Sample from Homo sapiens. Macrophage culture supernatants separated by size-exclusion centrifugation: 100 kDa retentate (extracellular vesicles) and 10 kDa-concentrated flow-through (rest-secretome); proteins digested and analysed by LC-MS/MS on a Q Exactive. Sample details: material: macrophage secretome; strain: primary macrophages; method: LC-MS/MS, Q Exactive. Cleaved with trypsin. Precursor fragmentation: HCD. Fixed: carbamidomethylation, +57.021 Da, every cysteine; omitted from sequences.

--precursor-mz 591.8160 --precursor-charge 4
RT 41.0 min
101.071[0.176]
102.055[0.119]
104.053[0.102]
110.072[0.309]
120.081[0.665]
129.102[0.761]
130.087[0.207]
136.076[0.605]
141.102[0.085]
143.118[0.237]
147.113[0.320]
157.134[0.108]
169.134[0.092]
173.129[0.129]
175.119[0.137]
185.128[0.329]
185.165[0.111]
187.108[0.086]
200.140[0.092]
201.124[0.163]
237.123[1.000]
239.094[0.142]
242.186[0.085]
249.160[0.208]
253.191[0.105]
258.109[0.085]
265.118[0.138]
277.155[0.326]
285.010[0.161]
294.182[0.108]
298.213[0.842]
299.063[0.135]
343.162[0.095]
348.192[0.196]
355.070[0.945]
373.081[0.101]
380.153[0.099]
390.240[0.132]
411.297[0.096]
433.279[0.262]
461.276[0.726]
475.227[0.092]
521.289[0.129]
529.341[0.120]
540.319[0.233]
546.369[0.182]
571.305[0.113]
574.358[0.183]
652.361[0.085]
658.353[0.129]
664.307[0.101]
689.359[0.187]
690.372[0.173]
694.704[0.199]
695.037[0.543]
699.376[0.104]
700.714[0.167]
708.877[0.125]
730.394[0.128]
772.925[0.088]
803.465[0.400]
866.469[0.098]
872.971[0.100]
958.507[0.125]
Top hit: TYQEVAQKFVETHPEFIGIK (0.90)
Chemical formula: C110H166N26O32 | Calculated monoisotopic mass: 2363.2161 Da | Error: +7.9 ppm | Bonds covered: 6 of 19 | Taxon: Homo sapiens | Precursor neutral mass: 2363.235 Da | Order not shown by the fragments: T1-Y2, Q3-Q7, F9-E11, T12-H13, P14-I19
Ion assignments:
101.071	imm. Q
102.055	imm. E
110.072	imm. H
120.081	imm. F
129.102	y1-H2O
130.087	y1-NH3
136.076	imm. Y
147.113	y1
237.123	a2
242.186	y2-H2O
265.118	b2
521.289	y9++
700.714	y18+++
708.877	y12++
772.925	y13++
803.465	y7